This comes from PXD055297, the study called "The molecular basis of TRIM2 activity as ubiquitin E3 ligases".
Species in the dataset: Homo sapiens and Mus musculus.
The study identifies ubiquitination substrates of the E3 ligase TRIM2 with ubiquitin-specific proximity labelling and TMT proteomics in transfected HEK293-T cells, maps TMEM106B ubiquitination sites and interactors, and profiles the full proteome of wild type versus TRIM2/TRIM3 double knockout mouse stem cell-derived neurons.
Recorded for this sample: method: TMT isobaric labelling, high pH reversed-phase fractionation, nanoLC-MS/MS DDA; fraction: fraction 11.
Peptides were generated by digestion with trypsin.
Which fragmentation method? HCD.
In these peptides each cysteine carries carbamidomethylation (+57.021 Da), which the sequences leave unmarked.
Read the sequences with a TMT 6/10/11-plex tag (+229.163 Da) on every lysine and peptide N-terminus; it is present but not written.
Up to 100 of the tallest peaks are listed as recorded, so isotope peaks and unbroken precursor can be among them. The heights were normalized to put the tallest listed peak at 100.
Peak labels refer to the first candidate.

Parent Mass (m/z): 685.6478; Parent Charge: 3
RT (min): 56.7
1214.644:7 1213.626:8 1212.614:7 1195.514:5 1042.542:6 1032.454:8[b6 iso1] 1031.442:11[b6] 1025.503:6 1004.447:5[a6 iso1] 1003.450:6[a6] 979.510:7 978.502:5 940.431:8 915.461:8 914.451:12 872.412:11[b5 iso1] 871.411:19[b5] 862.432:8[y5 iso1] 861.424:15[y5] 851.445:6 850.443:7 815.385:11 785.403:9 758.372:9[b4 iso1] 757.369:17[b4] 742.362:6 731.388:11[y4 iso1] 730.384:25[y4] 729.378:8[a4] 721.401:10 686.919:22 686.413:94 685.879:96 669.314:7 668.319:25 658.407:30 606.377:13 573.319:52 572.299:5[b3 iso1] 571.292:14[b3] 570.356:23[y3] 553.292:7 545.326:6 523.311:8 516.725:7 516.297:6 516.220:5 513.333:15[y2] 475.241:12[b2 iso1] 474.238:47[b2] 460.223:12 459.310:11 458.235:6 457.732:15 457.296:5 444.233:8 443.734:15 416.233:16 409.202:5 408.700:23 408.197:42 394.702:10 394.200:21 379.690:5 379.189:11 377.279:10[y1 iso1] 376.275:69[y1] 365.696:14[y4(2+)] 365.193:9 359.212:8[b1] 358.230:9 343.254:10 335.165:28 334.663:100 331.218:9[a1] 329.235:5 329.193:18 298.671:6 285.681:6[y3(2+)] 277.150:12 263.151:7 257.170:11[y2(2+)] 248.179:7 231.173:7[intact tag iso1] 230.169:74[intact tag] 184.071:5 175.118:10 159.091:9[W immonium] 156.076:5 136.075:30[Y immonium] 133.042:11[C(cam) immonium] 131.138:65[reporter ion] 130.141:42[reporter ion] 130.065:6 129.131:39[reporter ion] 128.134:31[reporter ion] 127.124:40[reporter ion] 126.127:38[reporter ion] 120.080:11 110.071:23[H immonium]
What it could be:
1. EDPWNCYMCGHK | 99%
PTMs: only the fixed ones
Elemental formula: C83[13C]8H133N21[15N]2O25S3
Monoisotopic mass: 2053.9214 Da
Error: +0.1 ppm
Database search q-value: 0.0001
Observed mass: 2053.922 Da